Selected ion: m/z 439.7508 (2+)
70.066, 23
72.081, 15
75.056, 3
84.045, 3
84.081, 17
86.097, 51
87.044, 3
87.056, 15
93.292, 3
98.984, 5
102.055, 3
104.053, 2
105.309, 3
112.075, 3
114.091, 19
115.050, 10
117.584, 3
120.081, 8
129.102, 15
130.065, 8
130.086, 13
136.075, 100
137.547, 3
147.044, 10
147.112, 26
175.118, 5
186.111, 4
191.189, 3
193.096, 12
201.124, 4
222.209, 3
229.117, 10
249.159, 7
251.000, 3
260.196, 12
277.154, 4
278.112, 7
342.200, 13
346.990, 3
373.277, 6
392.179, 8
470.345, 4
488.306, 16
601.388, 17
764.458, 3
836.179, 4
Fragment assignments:
- y1, 147.112
- y2, 260.196
- y3, 373.277
- y4, 488.306
- y5, 601.388
- y6, 764.458
- b2, 115.050
- b3, 278.112
- y1-H2O, 129.102
- y1-NH3, 130.086
- a2, 87.056
- int LD-CO, 201.124
- int LD, 229.117
- int YL-CO, 249.159
- int YL, 277.154
- int LDL, 342.200
- int YLD, 392.179
- imm(K-NH3), 84.081
- imm(L/I), 86.097
- imm(Y), 136.075
Best candidate: GGYLDLIK
Match probability: 0.99
Other possibilities: none
Modifications: none; Elemental formula: C41H67N9O12; Share of listed intensity explained: 69%; Bonds covered: 6 of 7; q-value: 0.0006; Organism: Nitrospira moscoviensis; Neutral mass: 877.487 Da

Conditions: Sample from Nitrospira moscoviensis. Recorded for this sample: run type: fraction series; strain: M-1; genome: NZ_CP011801.1; material: cells; medium: NOB mineral salts medium with nitrite; setting: membrane bioreactor, steady state; extract: soluble protein fraction, high pH reversed-phase fractionated; fraction: high pH fraction 3. Cleavage enzyme: trypsin. The instrument was Q Exactive.